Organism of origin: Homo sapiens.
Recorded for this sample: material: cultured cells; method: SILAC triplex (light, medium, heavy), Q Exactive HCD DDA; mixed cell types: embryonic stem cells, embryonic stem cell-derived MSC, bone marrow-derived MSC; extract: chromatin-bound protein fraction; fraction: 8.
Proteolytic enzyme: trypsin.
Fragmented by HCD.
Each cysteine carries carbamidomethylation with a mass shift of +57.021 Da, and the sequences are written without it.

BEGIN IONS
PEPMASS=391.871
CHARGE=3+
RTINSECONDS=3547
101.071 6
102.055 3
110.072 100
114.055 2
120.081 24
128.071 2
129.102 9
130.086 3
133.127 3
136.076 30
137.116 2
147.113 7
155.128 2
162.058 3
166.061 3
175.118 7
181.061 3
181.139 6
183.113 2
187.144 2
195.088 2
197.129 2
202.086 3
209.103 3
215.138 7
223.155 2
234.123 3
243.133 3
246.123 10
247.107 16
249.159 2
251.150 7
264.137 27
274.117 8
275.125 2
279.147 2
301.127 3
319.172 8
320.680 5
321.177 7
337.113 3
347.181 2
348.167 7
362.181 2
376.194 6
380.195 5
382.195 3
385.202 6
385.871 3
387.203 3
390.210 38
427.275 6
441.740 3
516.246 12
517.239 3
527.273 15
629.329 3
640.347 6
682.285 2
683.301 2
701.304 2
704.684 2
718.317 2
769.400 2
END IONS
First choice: QYLELHASGR (99%)
Molecular formula: C51H80N16O16
Theoretical neutral mass: 1172.5938 Da
Cleavages seen: 7 of 9
From protein: Receptor-transporting protein 1 (RTP1, P59025)
Organism: Homo sapiens
Measured neutral mass: 1172.591 Da
Order not fixed by the main ion series: Q1-Y2, S8-G9
Peak assignments: 101.071 (a1+), 102.055 (immonium E), 110.072 (immonium H), 136.076 (immonium Y), 175.118 (y1+), 209.103 (internal HA), 215.138 (internal LE-CO), 223.155 (internal LH-CO), 243.133 (internal LE), 251.150 (internal LH), 264.137 (y5++), 274.117 (b2-H2O+), 319.172 (y3+), 320.680 (y6++), 362.181 (internal ELH-H2O), 376.194 (y7-H2O++), 380.195 (internal ELH), 385.202 (y7++), 385.871 (precursor-H2O+++), 387.203 (b3-H2O+), 390.210 (y4+), 441.740 (y8++), 516.246 (b4-H2O+), 527.273 (y5+), 629.329 (b5-H2O+), 640.347 (y6+), 769.400 (y7+)